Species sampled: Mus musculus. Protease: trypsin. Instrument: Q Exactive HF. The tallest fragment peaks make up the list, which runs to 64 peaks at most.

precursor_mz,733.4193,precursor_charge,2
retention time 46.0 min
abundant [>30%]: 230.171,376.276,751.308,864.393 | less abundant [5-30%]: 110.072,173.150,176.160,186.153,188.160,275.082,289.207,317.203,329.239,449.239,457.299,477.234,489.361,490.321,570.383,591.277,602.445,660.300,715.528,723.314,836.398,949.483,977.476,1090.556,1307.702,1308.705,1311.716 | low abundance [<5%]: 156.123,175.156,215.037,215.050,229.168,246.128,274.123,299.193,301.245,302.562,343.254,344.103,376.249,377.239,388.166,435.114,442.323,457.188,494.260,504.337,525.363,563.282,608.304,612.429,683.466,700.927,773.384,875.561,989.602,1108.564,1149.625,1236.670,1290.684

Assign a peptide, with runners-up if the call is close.
[TMT6plex]-SC[Carbamidomethyl]NC[Carbamidomethyl]LLLK[TMT6plex]
Est. probability: 0.99
Other contenders: none close

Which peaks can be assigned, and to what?
* 376.276 = y1
* 489.361 = y2
* 602.445 = y3
* 715.528 = y4
* 875.561 = y5
* 989.602 = y6
* 1149.625 = y7
* 317.203 = b1
* 477.234 = b2
* 591.277 = b3
* 751.308 = b4
* 864.393 = b5
* 977.476 = b6
* 1090.556 = b7
* 289.207 = a1
* 449.239 = a2
* 563.282 = a3
* 723.314 = a4
* 836.398 = a5
* 949.483 = a6
* 246.128 = internal C[Carbamidomethyl]L-CO
* 274.123 = internal C[Carbamidomethyl]L
* 275.082 = internal C[Carbamidomethyl]N
* 388.166 = internal NC[Carbamidomethyl]L
* 435.114 = internal C[Carbamidomethyl]NC[Carbamidomethyl]
* 230.171 = whole tag

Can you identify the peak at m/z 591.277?
m/z 591.277 is due to b3, that is, the first 3 residues (SCN), charge 1+.

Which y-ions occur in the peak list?
y1, y2, y3, y4, y5, y6 and y7.

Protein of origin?
Alpha-enolase (Eno1, P17182), residues 336 to 343.

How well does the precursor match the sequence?
Calculation gives m/z 733.4172, hence an error of +2.9 ppm.